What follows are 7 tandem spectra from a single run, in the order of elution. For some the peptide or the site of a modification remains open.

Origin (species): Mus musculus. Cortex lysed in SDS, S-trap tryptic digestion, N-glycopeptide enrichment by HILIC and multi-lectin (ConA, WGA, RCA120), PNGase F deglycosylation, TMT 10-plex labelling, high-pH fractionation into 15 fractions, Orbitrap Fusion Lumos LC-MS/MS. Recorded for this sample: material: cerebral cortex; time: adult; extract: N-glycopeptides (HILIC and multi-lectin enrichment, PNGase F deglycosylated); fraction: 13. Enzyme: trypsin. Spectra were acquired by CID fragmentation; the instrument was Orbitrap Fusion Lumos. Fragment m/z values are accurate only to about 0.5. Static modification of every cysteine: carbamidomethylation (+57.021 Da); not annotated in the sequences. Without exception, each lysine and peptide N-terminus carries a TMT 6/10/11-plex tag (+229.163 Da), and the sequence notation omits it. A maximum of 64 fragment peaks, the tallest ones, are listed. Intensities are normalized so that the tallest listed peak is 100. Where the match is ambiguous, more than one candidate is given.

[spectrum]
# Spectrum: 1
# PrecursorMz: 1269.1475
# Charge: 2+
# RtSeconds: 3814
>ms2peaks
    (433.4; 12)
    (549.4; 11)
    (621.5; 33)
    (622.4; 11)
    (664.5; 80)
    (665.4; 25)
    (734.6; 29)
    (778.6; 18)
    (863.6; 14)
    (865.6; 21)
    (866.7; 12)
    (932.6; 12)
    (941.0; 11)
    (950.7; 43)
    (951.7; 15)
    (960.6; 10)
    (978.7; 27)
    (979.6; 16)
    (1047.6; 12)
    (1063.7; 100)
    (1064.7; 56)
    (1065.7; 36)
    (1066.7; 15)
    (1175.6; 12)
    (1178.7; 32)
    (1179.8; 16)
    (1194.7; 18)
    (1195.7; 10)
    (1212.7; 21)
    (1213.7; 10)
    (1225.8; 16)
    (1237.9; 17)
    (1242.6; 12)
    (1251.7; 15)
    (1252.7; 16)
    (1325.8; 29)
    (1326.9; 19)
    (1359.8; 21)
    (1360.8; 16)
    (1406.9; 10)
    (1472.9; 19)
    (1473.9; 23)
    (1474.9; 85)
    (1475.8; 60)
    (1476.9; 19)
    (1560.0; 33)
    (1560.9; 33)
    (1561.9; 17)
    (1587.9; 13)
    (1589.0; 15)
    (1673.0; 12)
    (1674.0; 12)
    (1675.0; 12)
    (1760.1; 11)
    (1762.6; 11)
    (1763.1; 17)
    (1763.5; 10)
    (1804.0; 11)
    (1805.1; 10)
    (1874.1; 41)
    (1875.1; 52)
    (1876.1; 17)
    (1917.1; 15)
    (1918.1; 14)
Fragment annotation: {"y2+": 433.4, "y4+": 621.5, "y5+": 734.6, "y6+": 863.6, "y7+": 950.7, "y8+": 1063.7, "y9+": 1178.7, "y10+": 1325.8, "y11+": 1472.9, "y12+": 1560.0, "y13+": 1673.0, "y14+": 1760.1, "y15+": 1874.1, "b3+": 549.4, "b4+": 664.5, "b5+": 778.6, "b6+": 865.6, "b7+": 978.7, "b9+": 1212.7, "b10+": 1359.8, "b11+": 1474.9, "b12+": 1587.9, "b14+": 1804.0, "b15+": 1917.1, "y7-H2O+": 932.6, "b7-H2O+": 960.6, "b8-H2O+": 1047.6, "b9-H2O+": 1194.7, "y4+ isotope": 622.4, "b4+ isotope": 665.4, "b6+ isotope": 866.7, "y7+ isotope": 951.7, "b7+ isotope": 979.6, "y8+ isotope": 1064.7, "y9+ isotope": 1179.8, "b9+ isotope": 1213.7, "y10+ isotope": 1326.9, "b10+ isotope": 1360.8, "b11+ isotope": 1475.8, "y12+ isotope": 1560.9, "b12+ isotope": 1589.0, "y13+ isotope": 1674.0, "b14+ isotope": 1805.1, "y15+ isotope": 1875.1, "b15+ isotope": 1918.1}
Candidate: GYVN[Deamidated]NSLSFFDLSELGMGK
P(correct): 85%
Other contenders: GYVNN[Deamidated]SLSFFDLSELGMGK (15%)
The doubt is over which residue is modified.
PTMs: deamidation on N4
Precursor mass error: -4.8 ppm

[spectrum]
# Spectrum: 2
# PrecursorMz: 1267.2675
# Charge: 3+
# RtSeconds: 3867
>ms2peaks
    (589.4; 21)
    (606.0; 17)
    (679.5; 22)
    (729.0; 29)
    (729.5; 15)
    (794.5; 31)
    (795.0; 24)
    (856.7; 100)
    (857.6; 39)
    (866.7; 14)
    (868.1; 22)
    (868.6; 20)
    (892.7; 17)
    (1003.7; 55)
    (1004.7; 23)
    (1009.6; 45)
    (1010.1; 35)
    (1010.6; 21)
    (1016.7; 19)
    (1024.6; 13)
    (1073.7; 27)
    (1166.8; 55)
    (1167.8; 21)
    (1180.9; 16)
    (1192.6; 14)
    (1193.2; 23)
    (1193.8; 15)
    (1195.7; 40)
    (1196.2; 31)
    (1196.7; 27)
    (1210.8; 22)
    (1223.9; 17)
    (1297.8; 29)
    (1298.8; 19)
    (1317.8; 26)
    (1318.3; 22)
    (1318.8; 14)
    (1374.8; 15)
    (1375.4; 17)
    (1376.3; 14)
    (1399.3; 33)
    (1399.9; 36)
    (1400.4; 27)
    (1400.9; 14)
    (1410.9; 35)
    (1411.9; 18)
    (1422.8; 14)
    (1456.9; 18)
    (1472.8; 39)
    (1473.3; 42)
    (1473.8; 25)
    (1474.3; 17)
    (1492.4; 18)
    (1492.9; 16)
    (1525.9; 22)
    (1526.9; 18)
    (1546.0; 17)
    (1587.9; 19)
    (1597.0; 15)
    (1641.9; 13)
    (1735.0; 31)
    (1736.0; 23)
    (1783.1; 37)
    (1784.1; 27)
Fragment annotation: {"y5+": 856.7, "y6+": 1003.7, "y7+": 1166.8, "y8+": 1297.8, "y9+": 1410.9, "y10+": 1525.9, "y13+": 1783.1, "b3+": 589.4, "b7+": 1016.7, "b8+": 1073.7, "b9+": 1210.8, "b9++": 606.0, "b10++": 679.5, "b11+": 1456.9, "b11++": 729.0, "b12+": 1587.9, "b12++": 794.5, "b13+": 1735.0, "b13++": 868.1, "b16++": 1009.6, "b20++": 1195.7, "b22++": 1317.8, "b23++": 1399.3, "b24++": 1472.8, "b9-H2O+": 1192.6, "b9-NH3+": 1193.8, "y5+ isotope": 857.6, "y6+ isotope": 1004.7, "y7+ isotope": 1167.8, "y8+ isotope": 1298.8, "y9+ isotope": 1411.9, "y10+ isotope": 1526.9, "b13+ isotope": 1736.0, "y13+ isotope": 1784.1}
Candidate: DEDAENLGHFVMFPAN[Deamidated]GSIDLMYFPYYGK
P(correct): 90%
PTMs: deamidation on N16
Precursor mass error: -4.9 ppm

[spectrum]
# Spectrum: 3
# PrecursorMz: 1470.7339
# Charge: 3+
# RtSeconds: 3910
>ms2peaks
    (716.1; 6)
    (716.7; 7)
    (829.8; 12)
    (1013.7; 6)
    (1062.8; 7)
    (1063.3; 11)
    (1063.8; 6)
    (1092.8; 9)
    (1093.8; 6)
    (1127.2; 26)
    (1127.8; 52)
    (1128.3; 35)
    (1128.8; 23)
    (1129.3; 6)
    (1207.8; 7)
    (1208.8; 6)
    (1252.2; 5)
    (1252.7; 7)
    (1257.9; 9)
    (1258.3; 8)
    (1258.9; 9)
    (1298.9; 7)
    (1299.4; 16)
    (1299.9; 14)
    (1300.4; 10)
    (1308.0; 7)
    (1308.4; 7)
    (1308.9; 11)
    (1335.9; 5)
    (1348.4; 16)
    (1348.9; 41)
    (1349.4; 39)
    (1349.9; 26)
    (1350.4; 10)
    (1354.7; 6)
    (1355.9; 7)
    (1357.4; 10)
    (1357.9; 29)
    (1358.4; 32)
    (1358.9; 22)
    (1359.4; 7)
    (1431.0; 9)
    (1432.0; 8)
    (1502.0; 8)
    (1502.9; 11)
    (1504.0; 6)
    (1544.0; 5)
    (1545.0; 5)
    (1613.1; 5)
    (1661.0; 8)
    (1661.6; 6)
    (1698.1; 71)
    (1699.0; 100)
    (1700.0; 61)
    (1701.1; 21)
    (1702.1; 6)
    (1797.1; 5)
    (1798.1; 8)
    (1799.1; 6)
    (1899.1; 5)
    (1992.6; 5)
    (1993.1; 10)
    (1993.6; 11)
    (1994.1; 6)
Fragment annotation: {"y10+": 1092.8, "y11+": 1207.8, "y12+": 1354.7, "y13+": 1502.0, "y15+": 1698.1, "y16+": 1797.1, "y30++": 1699.0, "b3+": 829.8, "b5+": 1013.7, "b9+": 1431.0, "b9++": 716.1, "b10+": 1544.0, "b15++": 1062.8, "b16++": 1127.2, "b19++": 1308.0, "b20++": 1357.4, "b8-NH3+": 1299.9, "b11-H2O+": 1613.1, "b20-H2O++": 1348.4, "y10+ isotope": 1093.8, "y11+ isotope": 1208.8, "b9+ isotope": 1432.0, "b10+ isotope": 1545.0}
Candidate: KLEPSN[Deamidated]MGNLSFSCVEPYTVPVFFN[Deamidated]ATSYLEVPGR
P(correct): 45%
Other contenders: KLEPSNMGN[Deamidated]LSFSCVEPYTVPVFFN[Deamidated]ATSYLEVPGR (40%)
The doubt is over which residue is modified.

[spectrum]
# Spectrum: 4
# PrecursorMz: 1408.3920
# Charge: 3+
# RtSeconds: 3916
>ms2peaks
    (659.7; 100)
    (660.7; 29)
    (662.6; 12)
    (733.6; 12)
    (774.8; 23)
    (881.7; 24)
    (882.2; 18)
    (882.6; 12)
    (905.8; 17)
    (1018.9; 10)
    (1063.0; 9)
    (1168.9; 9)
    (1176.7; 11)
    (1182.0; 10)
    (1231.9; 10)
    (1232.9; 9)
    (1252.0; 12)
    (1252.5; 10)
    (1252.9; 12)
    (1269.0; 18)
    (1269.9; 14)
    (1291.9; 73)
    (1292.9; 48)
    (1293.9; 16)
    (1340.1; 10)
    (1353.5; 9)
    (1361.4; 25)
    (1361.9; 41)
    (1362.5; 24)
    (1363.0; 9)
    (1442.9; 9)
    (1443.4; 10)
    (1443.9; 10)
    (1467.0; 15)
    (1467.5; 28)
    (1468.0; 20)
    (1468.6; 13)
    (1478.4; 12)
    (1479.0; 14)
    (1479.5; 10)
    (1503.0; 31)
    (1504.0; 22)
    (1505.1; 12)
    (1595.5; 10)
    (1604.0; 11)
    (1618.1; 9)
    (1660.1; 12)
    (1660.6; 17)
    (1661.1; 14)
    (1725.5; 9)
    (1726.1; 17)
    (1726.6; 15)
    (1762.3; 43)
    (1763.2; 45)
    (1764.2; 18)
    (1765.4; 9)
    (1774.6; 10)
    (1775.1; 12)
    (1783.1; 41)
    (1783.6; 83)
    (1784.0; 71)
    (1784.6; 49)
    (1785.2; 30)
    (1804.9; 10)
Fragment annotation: {"y4+": 659.7, "y5+": 774.8, "y6+": 905.8, "y7+": 1018.9, "y8+": 1182.0, "y9+": 1269.0, "y10+": 1340.1, "y11+": 1503.0, "y12+": 1618.1, "y20++": 1231.9, "y22++": 1467.0, "b4+": 662.6, "b5+": 733.6, "b9+": 1176.7, "b10+": 1291.9, "b12+": 1762.3, "b12++": 881.7, "b21++": 1361.4, "b22++": 1442.9, "b23++": 1478.4, "b26++": 1660.1, "b27++": 1725.5, "b28++": 1783.1, "y4+ isotope": 660.7, "y9+ isotope": 1269.9, "b10+ isotope": 1292.9, "y11+ isotope": 1504.0, "b12+ isotope": 1763.2}
Candidate: GDFLASLENDIKPAFGTNQEDYASYIMN[Deamidated]GIIK
P(correct): 90%
PTMs: deamidation on N28
Precursor mass error: -5.0 ppm

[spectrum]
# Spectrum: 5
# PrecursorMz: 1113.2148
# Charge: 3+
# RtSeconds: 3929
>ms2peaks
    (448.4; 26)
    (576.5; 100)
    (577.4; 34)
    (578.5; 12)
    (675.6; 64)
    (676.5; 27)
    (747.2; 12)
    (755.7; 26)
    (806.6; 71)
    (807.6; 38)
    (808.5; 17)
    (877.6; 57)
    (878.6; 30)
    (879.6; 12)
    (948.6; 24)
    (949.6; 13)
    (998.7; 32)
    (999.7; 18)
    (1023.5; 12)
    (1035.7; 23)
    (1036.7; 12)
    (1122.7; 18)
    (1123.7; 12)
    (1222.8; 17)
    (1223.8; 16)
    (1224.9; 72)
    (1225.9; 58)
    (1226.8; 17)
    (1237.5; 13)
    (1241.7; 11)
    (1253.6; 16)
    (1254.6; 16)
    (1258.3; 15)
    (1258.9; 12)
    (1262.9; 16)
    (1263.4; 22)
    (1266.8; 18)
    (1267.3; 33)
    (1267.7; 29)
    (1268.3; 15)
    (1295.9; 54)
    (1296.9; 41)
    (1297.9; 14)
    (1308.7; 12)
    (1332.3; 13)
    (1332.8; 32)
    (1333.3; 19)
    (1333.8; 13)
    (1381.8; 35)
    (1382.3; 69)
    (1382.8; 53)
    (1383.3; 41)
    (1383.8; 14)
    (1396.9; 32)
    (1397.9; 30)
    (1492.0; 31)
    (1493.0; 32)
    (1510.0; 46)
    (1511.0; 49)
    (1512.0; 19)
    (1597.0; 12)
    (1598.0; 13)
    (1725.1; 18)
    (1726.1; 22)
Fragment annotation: {"y3+": 448.4, "y4+": 576.5, "y5+": 675.6, "y6+": 806.6, "y7+": 877.6, "y8+": 948.6, "y9+": 1035.7, "y10+": 1122.7, "y11+": 1223.8, "b5+": 755.7, "b7+": 998.7, "b9+": 1224.9, "b10+": 1295.9, "b11+": 1396.9, "b12+": 1510.0, "b13+": 1597.0, "b14+": 1725.1, "b22++": 1266.8, "b23++": 1332.3, "b24++": 1381.8, "b12-H2O+": 1492.0, "b12-NH3+": 1493.0, "y4+ isotope": 577.4, "y5+ isotope": 676.5, "y7+ isotope": 878.6, "y8+ isotope": 949.6, "b7+ isotope": 999.7, "y9+ isotope": 1036.7, "y10+ isotope": 1123.7, "b9+ isotope": 1225.9, "b10+ isotope": 1296.9, "b11+ isotope": 1397.9, "b12+ isotope": 1511.0, "b13+ isotope": 1598.0, "b14+ isotope": 1726.1}
Candidate: NIQAVNEIIATLSQCN[Deamidated]DTSSAAMVQCLR
P(correct): 35%
Other contenders: N[Deamidated]IQAVNEIIATLSQCNDTSSAAMVQCLR (25%); NIQAVN[Deamidated]EIIATLSQCNDTSSAAMVQCLR (20%); NIQAVNEIIATLSQ[Deamidated]CNDTSSAAMVQCLR (10%)
The doubt is over which residue is modified.

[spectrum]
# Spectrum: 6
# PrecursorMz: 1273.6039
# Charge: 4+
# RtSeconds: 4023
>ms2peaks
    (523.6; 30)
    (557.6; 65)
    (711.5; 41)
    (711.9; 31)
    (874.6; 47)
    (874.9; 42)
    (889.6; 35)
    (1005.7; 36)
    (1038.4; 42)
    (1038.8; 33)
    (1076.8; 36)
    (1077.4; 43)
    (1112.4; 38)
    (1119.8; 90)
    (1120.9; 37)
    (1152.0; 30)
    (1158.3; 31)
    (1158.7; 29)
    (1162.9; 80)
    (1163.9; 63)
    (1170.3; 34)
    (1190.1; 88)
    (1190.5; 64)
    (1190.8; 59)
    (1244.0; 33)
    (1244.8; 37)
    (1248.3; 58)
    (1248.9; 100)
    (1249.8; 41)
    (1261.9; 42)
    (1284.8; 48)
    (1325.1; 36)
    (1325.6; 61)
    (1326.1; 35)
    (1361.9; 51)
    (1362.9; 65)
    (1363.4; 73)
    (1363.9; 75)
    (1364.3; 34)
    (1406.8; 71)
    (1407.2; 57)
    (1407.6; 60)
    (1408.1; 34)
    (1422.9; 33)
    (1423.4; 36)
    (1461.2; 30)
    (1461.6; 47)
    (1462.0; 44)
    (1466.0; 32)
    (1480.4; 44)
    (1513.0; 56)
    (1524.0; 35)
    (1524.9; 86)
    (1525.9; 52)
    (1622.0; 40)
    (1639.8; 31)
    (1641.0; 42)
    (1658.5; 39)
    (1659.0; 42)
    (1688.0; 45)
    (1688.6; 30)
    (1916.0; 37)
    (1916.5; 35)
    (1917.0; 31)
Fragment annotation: {"y2+": 523.6, "y4+": 711.5, "y5+": 874.6, "y6+": 1005.7, "y9+": 1362.9, "y11+": 1641.0, "y24+++": 1158.3, "y27++": 1916.0, "b3+": 557.6, "b9+": 1162.9, "b10+": 1261.9, "b31+++": 1363.4, "b34+++": 1480.4, "b9+ isotope": 1163.9}
Candidate: VLDVSNSFAVPFDEDDKDDSVWFLDHDYLEN[Deamidated]MYGMFK
P(correct): 45%
Other contenders: VLDVSN[Deamidated]SFAVPFDEDDKDDSVWFLDHDYLENMYGMFK (25%)
The doubt is over which residue is modified.

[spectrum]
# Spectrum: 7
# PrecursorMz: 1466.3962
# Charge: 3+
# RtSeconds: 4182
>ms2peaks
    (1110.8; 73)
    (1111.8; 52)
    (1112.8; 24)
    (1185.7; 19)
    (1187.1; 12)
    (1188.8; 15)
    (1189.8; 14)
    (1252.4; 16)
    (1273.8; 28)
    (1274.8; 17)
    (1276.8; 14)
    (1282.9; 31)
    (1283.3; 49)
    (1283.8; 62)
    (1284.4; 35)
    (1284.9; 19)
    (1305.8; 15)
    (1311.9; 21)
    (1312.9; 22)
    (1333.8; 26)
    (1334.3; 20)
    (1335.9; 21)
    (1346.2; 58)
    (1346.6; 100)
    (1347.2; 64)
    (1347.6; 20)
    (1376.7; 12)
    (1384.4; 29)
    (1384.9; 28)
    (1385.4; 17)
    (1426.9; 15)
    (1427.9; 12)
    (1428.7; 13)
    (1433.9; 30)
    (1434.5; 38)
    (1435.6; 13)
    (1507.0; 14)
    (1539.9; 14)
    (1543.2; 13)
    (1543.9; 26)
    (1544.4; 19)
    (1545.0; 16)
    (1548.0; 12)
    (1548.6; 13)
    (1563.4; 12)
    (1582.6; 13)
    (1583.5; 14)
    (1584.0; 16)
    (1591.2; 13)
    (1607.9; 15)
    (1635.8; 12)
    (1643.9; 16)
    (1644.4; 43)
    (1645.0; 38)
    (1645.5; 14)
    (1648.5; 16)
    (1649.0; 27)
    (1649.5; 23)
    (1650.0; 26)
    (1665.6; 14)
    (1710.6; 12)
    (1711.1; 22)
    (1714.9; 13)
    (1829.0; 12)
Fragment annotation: none made
Candidate: unidentified